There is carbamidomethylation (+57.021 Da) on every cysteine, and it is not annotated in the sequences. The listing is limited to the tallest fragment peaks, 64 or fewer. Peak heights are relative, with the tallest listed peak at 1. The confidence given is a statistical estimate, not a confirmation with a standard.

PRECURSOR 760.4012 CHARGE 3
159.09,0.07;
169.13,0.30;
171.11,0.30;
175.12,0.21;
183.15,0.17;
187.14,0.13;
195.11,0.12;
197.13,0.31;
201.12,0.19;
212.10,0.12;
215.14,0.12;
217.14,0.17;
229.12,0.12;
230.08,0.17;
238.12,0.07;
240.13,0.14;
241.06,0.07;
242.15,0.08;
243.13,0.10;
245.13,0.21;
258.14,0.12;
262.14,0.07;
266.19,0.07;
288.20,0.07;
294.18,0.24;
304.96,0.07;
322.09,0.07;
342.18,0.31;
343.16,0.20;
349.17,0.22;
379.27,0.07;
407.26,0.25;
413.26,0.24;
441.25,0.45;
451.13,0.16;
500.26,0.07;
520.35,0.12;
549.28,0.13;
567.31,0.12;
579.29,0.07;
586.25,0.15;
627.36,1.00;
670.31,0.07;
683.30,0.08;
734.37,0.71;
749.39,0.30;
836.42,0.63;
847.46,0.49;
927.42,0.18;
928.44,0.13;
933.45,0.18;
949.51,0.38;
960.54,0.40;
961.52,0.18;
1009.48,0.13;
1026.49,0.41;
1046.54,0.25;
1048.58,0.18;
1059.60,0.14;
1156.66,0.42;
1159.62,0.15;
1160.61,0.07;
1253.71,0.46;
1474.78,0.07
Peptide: NDLENPPFVPPVILGQSLSDK - high, 99%
Monoisotopic mass: 2278.1845 Da
Bond coverage: 14 of 20
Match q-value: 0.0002
Organism: Dreissena polymorpha
Order not shown by the fragments: N1-D2, E4-N5, P7-F8, G15-Q16, S17-L18, D20-K21
Peaks accounted for:
b2	230.08
y2	262.14
internal-VPP	294.18
internal-PPF	342.18
b3	343.16
y3	349.17
internal-PPVI	407.26
internal-PPFV	441.25
internal-PPVIL	520.35
y5	549.28
b5	586.25
y12++	627.36
b6	683.30
y7	734.37
y8	847.46
b8	927.42
y9	960.54
b9	1026.49
y10	1059.60
y11	1156.66
y12	1253.71

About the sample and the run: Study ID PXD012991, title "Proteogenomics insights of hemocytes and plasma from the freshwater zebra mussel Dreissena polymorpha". Sample origin: Dreissena polymorpha. Digested with trypsin. Analysis was carried out on Q Exactive.